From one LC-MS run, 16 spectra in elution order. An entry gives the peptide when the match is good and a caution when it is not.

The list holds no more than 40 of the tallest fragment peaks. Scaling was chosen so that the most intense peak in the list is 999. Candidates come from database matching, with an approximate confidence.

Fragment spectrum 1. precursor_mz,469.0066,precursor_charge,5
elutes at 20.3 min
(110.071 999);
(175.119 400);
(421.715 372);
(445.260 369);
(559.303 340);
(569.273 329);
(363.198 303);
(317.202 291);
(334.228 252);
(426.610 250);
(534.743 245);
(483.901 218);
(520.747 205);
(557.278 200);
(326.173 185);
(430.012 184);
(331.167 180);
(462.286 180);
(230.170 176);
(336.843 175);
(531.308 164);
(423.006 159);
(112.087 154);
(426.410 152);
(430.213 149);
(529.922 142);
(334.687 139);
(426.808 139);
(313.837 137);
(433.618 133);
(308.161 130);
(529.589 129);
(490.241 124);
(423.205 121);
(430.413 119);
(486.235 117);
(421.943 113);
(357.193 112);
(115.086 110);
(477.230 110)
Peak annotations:
mz,ion
110.071,imm(H)
112.087,imm(R-NH3)
175.119,y1
230.170,intact tag
313.837,b6+++
317.202,b1
357.193,y6++
363.198,y3
421.715,y7++
445.260,b2
477.230,y8-H2O++
486.235,y8++
520.747,y9-H3PO4++
531.308,a3
557.278,y5
559.303,b3
569.273,y10-H3PO4++
Match: [+229.1629]-SQNHSRS[+79.9663]PS[+79.9663]EERGHSTR (75%); alternatively [+229.1629]-SQNHS[+79.9663]RSPS[+79.9663]EERGHSTR (15%); alternatively [+229.1629]-SQNHS[+79.9663]RS[+79.9663]PSEERGHSTR (5%)
The site of the modification is ambiguous.
Species: Homo sapiens

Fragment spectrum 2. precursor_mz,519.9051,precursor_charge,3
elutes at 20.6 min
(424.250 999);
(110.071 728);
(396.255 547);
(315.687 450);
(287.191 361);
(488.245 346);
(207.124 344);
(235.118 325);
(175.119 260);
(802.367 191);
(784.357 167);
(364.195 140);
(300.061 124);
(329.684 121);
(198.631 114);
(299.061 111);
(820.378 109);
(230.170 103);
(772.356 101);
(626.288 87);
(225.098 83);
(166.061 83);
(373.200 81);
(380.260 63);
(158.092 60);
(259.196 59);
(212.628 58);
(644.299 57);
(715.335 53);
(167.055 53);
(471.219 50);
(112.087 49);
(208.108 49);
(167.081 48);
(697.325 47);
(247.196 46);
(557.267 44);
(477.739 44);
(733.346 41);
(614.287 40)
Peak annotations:
mz,ion
110.071,imm(H)
112.087,imm(R-NH3)
158.092,y1-NH3
175.119,y1
207.124,HP-CO internal
212.628,b2++
225.098,HS internal
230.170,intact tag
235.118,HP internal
259.196,a1
287.191,b1
329.684,b4++
364.195,b5-H2O++
373.200,b5++
396.255,a2
424.250,b2
471.219,y4-NH3
488.245,y4
557.267,y5-H3PO4
644.299,y6-H3PO4
715.335,y7-H3PO4
802.367,y8-H3PO4
Match: [+229.1629]-GHPHSASS[+79.9663]PSER (85%); alternatively [+229.1629]-GHPHS[+79.9663]ASSPSER (5%); alternatively [+229.1629]-GHPHSAS[+79.9663]SPSER (5%)
The site of the modification is ambiguous.
Species: Homo sapiens; Stretches of unproven order: P3-H4, A6-S8, P9-E11

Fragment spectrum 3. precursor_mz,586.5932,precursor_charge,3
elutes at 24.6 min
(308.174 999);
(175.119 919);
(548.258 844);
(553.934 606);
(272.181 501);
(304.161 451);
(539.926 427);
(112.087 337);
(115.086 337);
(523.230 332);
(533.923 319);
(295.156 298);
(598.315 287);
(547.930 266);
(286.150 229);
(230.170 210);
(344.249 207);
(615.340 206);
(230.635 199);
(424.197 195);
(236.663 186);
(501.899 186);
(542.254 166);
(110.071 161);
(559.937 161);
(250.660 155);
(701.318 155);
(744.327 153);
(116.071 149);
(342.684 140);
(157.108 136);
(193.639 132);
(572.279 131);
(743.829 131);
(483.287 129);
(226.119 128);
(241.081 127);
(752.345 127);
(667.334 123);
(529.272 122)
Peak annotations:
mz,ion
112.087,imm(R-NH3)
157.108,y1-H2O
175.119,y1
193.639,b1++
230.170,intact tag
230.635,y3++
250.660,b2++
286.150,y2-H2O
295.156,y4++
304.161,y2
308.174,b3++
342.684,b4-H3PO4++
424.197,y6++
483.287,b2-NH3
523.230,y8-H3PO4++
553.934,parent-H3PO4+++
572.279,y4-NH3
598.315,b3-NH3
615.340,b3
701.318,y5-NH3
Match: [+229.1629]-RNDS[+79.9663]EEEERER (99%)
Species: Homo sapiens; Stretches of unproven order: S4-E5

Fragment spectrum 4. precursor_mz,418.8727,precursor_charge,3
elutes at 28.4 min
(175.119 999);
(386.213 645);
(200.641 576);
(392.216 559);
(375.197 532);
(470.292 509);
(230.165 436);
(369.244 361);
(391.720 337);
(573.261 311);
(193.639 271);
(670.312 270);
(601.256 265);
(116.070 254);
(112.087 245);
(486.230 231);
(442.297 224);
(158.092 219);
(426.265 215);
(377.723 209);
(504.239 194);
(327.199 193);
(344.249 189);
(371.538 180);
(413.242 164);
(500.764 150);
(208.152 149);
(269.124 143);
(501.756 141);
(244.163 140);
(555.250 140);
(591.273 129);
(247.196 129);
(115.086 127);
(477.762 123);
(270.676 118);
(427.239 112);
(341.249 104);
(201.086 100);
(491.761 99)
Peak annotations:
mz,ion
112.087,imm(R-NH3)
158.092,y1-NH3
175.119,y1
193.639,b1++
201.086,EA internal
244.163,b2++
327.199,b4-H3PO4++
375.197,y3
386.213,parent-H3PO4+++
391.720,b5-H3PO4++
427.239,b6-H3PO4++
470.292,b2-NH3
486.230,y4-H2O
491.761,b7-H3PO4++
504.239,y4
573.261,y5-H3PO4
670.312,y6-H3PO4
Match: [+229.1629]-RTPS[+79.9663]EAER (98%)
Species: Homo sapiens; Stretches of unproven order: P3-S4, A6-E7

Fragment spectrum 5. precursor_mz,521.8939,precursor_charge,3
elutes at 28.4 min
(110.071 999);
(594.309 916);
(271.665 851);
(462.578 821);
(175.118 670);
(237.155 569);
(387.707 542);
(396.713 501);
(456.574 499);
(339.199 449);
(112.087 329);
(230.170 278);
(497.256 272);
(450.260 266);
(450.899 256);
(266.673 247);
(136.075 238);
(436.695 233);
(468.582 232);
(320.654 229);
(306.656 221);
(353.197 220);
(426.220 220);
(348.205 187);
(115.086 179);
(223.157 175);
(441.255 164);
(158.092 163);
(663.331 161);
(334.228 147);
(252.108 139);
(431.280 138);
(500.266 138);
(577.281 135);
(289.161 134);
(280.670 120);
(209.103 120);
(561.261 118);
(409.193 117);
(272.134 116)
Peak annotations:
mz,ion
110.071,imm(H)
112.087,imm(R-NH3)
136.075,imm(Y)
158.092,y1-NH3
175.118,y1
209.103,AH internal
230.170,intact tag
237.155,b2++
252.108,HN internal
271.665,b3-H3PO4++
272.134,y2-NH3
289.161,y2
320.654,b3++
353.197,b4-H3PO4++
409.193,y3-NH3
426.220,y3
436.695,b5-H3PO4++
497.256,y4
577.281,y5-NH3
594.309,y5
663.331,y6-H3PO4
Match: [+229.1629]-SRS[+79.9663]YS[+79.9663]PAHNR (90%); alternatively [+229.1629]-S[+79.9663]RSYS[+79.9663]PAHNR (5%)
The site of the modification is ambiguous.
Species: Homo sapiens; Stretches of unproven order: S1-R2, Y4-S5

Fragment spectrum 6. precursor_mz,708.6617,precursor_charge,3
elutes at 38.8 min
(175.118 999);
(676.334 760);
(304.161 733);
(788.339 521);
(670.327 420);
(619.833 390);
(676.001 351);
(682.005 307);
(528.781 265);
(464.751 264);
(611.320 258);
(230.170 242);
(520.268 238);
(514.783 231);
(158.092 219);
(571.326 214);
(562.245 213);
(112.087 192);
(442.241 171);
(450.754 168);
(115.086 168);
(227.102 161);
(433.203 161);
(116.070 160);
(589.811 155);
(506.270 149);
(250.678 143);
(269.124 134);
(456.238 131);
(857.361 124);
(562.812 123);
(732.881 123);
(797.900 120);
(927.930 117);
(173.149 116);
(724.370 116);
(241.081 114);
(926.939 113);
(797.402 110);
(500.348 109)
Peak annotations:
mz,ion
112.087,imm(R-NH3)
158.092,y1-NH3
175.118,y1
227.102,PE internal
230.170,intact tag
304.161,y2
433.203,y3
456.238,b5-NH3++
464.751,b5++
520.268,b6-NH3++
528.781,b6++
562.245,y4
619.833,b8-H3PO4++
676.001,parent-H3PO4+++
676.334,parent-H3PO4+++ isotope
732.881,b10-H3PO4++
788.339,y6
797.402,b11-H3PO4++
797.900,b11-H3PO4++ isotope
857.361,y7-H3PO4
Match: [+229.1629]-RRPC[+57.0215]EQIS[+79.9663]PEEEER (99%)
Species: Homo sapiens; Stretches of unproven order: R1-E5, I7-S8, P9-E10

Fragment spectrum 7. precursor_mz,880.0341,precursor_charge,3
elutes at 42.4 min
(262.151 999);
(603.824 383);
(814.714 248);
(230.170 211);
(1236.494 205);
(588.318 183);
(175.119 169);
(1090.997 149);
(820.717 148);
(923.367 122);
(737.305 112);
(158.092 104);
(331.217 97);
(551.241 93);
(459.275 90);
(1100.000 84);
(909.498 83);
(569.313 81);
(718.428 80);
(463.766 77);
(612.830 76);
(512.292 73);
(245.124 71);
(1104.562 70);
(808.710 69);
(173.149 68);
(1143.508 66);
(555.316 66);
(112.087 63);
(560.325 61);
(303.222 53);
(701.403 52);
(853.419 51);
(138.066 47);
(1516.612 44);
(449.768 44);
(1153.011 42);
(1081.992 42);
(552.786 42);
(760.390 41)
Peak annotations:
mz,ion
112.087,imm(R-NH3)
158.092,y1-NH3
175.119,y1
230.170,intact tag
245.124,y2-NH3
262.151,y2
303.222,a1
331.217,b1
459.275,b2
463.766,b6-H3PO4++
512.292,b7-H3PO4++
551.241,y5
560.325,a3
569.313,b8-H3PO4++
588.318,b3
701.403,b4
737.305,y7
923.367,y9
1236.494,y12
1516.612,y15-H3PO4
Match: [+229.1629]-TQEIS[+79.9663]RPNS[+79.9663]PSEGEGESSDSR (90%); alternatively [+229.1629]-TQEIS[+79.9663]RPNSPS[+79.9663]EGEGESSDSR (5%)
The site of the modification is ambiguous.
Species: Homo sapiens; Stretches of unproven order: S5-S9, P10-E12, G13-E14, G15-E16, S17-D19

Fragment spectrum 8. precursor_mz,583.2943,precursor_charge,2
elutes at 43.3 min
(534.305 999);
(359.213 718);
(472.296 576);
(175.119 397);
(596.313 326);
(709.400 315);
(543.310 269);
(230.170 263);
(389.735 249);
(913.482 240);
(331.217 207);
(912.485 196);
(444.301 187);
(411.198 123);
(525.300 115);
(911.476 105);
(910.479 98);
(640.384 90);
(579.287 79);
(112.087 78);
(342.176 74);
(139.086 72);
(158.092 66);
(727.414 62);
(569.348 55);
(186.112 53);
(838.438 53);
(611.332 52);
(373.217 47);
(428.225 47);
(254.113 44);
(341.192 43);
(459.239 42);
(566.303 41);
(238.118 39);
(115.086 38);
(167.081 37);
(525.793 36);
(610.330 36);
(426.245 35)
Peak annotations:
mz,ion
112.087,imm(R-NH3)
158.092,y1-NH3
175.119,y1
230.170,intact tag
331.217,a1
341.192,y3-H3PO4
359.213,b1
428.225,y4-H3PO4
444.301,a2
472.296,b2
534.305,parent-H3PO4++
569.348,b3
596.313,y6-H3PO4
640.384,b4
709.400,b5-H2O
727.414,b5
Match: [+229.1629]-EIPASPS[+79.9663]R (80%); alternatively [+229.1629]-EIPAS[+79.9663]PSR (15%)
The site of the modification is ambiguous.
Species: Homo sapiens

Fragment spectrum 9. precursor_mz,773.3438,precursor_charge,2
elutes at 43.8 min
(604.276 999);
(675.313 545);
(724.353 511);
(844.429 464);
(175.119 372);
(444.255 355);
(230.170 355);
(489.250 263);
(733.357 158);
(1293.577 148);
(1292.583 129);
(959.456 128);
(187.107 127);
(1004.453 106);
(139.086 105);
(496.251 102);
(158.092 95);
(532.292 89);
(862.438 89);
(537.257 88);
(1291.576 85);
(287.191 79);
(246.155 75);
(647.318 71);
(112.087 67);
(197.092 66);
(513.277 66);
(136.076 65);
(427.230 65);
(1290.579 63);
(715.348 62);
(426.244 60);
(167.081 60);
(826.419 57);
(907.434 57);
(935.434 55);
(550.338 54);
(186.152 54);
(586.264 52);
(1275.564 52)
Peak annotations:
mz,ion
112.087,imm(R-NH3)
136.076,imm(Y)
158.092,y1-NH3
175.119,y1
230.170,intact tag
246.155,y2
287.191,b1
426.244,y4-H2O
427.230,y4-NH3
444.255,y4
489.250,b3
513.277,y5-H3PO4
586.264,b4-H2O
604.276,b4
647.318,a5
675.313,b5
724.353,parent-H3PO4++
844.429,y8-H3PO4
907.434,a7
935.434,b7
959.456,y9-H3PO4
1004.453,b8-H3PO4
Match: [+229.1629]-GSDDAPYS[+79.9663]PTAR (99%)
Species: Homo sapiens; Stretches of unproven order: S2-D3, P6-Y7, P9-T10

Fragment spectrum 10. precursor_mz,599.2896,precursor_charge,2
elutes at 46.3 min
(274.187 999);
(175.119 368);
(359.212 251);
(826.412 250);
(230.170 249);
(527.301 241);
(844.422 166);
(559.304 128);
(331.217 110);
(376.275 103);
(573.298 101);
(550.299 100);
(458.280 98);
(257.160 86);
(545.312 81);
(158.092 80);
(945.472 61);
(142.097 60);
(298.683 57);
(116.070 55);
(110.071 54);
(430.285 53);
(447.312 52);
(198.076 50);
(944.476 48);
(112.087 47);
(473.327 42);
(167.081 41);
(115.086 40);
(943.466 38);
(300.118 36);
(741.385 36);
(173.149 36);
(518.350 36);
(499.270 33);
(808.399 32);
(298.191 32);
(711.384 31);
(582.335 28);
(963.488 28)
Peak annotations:
mz,ion
112.087,imm(R-NH3)
158.092,y1-NH3
175.119,y1
230.170,intact tag
257.160,y2-NH3
274.187,y2
300.118,PSD internal
331.217,a1
359.212,b1
430.285,a2
458.280,b2
527.301,b3-H3PO4
550.299,parent-H3PO4++
573.298,y5
711.384,b5-H3PO4
741.385,y7-H3PO4
826.412,b6-H3PO4
Match: [+229.1629]-EVS[+79.9663]PSDVR (90%); alternatively [+229.1629]-EVSPS[+79.9663]DVR (5%)
The site of the modification is ambiguous.
Species: Homo sapiens; Stretches of unproven order: P4-D6

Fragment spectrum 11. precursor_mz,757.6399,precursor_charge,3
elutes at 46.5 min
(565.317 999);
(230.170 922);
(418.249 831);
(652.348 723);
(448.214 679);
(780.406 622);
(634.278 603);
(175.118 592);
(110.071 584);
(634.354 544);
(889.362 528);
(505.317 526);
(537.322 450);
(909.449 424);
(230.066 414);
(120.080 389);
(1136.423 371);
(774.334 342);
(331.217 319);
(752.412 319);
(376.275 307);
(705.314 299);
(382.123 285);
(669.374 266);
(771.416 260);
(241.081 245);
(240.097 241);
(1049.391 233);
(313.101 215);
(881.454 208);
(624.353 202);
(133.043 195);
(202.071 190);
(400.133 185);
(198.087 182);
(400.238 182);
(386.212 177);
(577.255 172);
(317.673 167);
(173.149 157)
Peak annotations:
mz,ion
120.080,imm(F)
133.043,imm(C(cam))
175.118,y1
230.170,intact tag
331.217,b1
400.238,b2-H2O
418.249,b2
448.214,y4
537.322,a3
565.317,b3
577.255,y5
624.353,a4
634.278,y6
652.348,b4
705.314,y7
752.412,a5
774.334,y8-H3PO4
780.406,b5
881.454,a6
889.362,y9-H3PO4
909.449,b6
1049.391,y10-H3PO4
1136.423,y11-H3PO4
Match: [+229.1629]-TSFSQEQSC[+57.0215]DS[+79.9663]AGEGSER (99%)
Species: Homo sapiens; Stretches of unproven order: Q7-S11, G15-E17

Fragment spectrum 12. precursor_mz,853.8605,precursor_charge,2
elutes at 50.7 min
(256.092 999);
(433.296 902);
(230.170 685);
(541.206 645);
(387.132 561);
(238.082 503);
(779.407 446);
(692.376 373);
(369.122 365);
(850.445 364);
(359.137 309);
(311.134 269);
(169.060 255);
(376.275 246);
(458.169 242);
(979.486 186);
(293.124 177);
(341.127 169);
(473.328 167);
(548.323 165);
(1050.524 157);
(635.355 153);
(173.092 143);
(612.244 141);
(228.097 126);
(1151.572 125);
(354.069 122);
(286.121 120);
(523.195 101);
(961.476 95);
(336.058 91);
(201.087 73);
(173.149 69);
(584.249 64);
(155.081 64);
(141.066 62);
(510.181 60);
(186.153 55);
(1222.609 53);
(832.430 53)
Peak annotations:
mz,ion
155.081,AT-H2O internal
169.060,b2-H3PO4
173.092,AT internal
201.087,AE internal
230.170,intact tag
256.092,b3-H3PO4
336.058,b3-H2O
354.069,b3
376.275,y1
387.132,b4-H3PO4
433.296,y2
458.169,b5-H3PO4
548.323,y3
635.355,y4
692.376,y5
779.407,y6
832.430,y7-H2O
850.445,y7
961.476,y8-H2O
979.486,y8
1050.524,y9
1151.572,y10
1222.609,y11
Match: [+42.0106]-S[+79.9663]GSMATAEASGSDGK[+229.1629] (70%); alternatively [+42.0106]-SGS[+79.9663]MATAEASGSDGK[+229.1629] (25%)
The site of the modification is ambiguous.
Species: Homo sapiens

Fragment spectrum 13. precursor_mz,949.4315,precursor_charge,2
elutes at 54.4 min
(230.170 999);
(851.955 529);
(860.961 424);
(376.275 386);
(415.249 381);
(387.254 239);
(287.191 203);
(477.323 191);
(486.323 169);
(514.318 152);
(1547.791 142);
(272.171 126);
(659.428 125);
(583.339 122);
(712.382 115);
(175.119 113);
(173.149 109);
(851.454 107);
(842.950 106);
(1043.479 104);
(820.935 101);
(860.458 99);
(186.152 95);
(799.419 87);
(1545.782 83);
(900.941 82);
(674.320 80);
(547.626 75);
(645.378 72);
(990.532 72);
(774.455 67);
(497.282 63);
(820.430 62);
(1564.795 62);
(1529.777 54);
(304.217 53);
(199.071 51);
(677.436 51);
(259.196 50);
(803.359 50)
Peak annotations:
mz,ion
230.170,intact tag
259.196,a1
287.191,b1
376.275,y1
387.254,a2
415.249,b2
477.323,y2
486.323,a3
514.318,b3
583.339,b4-H3PO4
659.428,y4-H3PO4
712.382,b5-H3PO4
774.455,y5-H3PO4
799.419,b6-H3PO4
990.532,y7-H3PO4
1043.479,b8-H3PO4
Match: [+229.1629]-GQVS[+79.9663]ESEDS[+79.9663]ITK[+229.1629] (95%)
Species: Homo sapiens; Stretches of unproven order: S4-I10

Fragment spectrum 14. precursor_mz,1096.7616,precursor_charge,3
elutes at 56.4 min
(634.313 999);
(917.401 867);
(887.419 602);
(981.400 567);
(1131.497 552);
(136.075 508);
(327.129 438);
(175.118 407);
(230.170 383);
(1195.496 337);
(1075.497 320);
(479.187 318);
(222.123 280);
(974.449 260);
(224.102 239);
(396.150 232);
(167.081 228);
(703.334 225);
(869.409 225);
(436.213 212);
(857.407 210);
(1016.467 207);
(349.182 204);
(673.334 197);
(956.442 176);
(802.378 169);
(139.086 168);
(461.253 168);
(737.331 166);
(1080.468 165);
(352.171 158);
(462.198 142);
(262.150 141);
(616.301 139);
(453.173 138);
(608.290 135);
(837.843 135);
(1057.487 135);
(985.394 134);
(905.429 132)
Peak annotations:
mz,ion
136.075,imm(Y)
175.118,y1
230.170,intact tag
262.150,y2
327.129,PGGD internal
349.182,y3
352.171,y7-H3PO4++
436.213,y4
461.253,b3
608.290,b4
616.301,y6-H2O
634.313,y6
673.334,b5-CH4SO
703.334,y7-H3PO4
737.331,b5
802.378,b6-CH4SO
887.419,y9-H3PO4
917.401,b7-CH4SO
974.449,y10-H3PO4
981.400,b7
985.394,y9
1016.467,b8-CH4SO
1075.497,y11-H3PO4
1080.468,b8
1131.497,b9-CH4SO
1195.496,b9
Match: [+229.1629]-SGSM[+15.9949]EEDVDTS[+79.9663]PGGDYYTSPSS[+79.9663]PTSSSR (70%); alternatively [+229.1629]-SGSM[+15.9949]EEDVDT[+79.9663]SPGGDYYTSPSS[+79.9663]PTSSSR (15%); alternatively [+229.1629]-SGSM[+15.9949]EEDVDTSPGGDY[+79.9663]YTSPSS[+79.9663]PTSSSR (5%)
The site of the modification is ambiguous.
Species: Homo sapiens

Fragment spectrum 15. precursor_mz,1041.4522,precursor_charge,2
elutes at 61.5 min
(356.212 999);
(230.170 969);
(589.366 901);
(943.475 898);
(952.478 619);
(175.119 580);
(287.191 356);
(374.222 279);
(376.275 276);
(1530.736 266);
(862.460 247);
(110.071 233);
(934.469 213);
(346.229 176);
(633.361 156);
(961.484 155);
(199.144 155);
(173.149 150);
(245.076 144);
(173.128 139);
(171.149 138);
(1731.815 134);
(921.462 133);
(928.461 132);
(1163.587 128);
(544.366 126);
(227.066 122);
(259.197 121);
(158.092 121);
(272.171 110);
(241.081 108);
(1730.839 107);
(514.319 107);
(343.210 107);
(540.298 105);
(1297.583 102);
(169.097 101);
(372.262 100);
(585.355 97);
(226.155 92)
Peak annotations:
mz,ion
158.092,y1-NH3
175.119,y1
230.170,intact tag
259.197,a1
287.191,b1
356.212,b2-H3PO4
540.298,b4-H3PO4
589.366,y5
862.460,y8
1163.587,y11
1530.736,y16-H3PO4
Match: [+229.1629]-GS[+79.9663]PSGGS[+79.9663]TAEASDTLSIR (75%); alternatively [+229.1629]-GSPS[+79.9663]GGS[+79.9663]TAEASDTLSIR (10%); alternatively something unlisted (15%)
The site of the modification is ambiguous.
Species: Homo sapiens

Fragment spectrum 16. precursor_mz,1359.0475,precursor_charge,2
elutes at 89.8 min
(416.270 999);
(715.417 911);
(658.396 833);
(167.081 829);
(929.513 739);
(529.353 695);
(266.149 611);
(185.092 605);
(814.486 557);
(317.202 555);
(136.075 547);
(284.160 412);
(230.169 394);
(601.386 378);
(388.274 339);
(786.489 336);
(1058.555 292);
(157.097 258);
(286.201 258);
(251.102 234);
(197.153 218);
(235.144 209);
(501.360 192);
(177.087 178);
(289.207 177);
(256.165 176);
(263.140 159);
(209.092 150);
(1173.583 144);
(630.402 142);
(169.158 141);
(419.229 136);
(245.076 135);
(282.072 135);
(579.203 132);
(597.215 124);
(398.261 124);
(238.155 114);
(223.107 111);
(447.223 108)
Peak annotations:
mz,ion
136.075,imm(Y)
157.097,GV internal
177.087,y2
223.107,YS-CO internal
230.169,intact tag
235.144,VY-CO internal
245.076,DE internal
251.102,YS internal
263.140,VY internal
289.207,a1
317.202,b1
388.274,a2
398.261,b2-H2O
416.270,b2
501.360,a3
529.353,b3
630.402,a4
658.396,b4
715.417,b5
786.489,a6
814.486,b6
929.513,b7
1058.555,b8
1173.583,b9
Match: [+229.1629]-SVIEGVDEDS[+79.9663]DISDDEPS[+79.9663]VYSA (50%); alternatively [+229.1629]-SVIEGVDEDSDIS[+79.9663]DDEPS[+79.9663]VYSA (20%); alternatively [+229.1629]-SVIEGVDEDS[+79.9663]DIS[+79.9663]DDEPSVYSA (10%); alternatively something unlisted (20%)
The site of the modification is ambiguous.

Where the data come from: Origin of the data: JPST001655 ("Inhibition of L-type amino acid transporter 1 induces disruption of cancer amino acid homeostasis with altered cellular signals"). Sample origin: Homo sapiens. Phosphoproteomics of three human biliary tract cancer cell lines treated briefly with the LAT1 inhibitor JPH203 versus untreated controls. Cells were treated for 15 or 30 minutes to find immediate phosphorylation signaling changes. Conditions of this sample: material: biliary tract cancer cells; strain: KKU-100; time: 15 min; extract: Fe(III)-IMAC phosphopeptide enrichment. Cleaved with trypsin. Instrument | Q Exactive.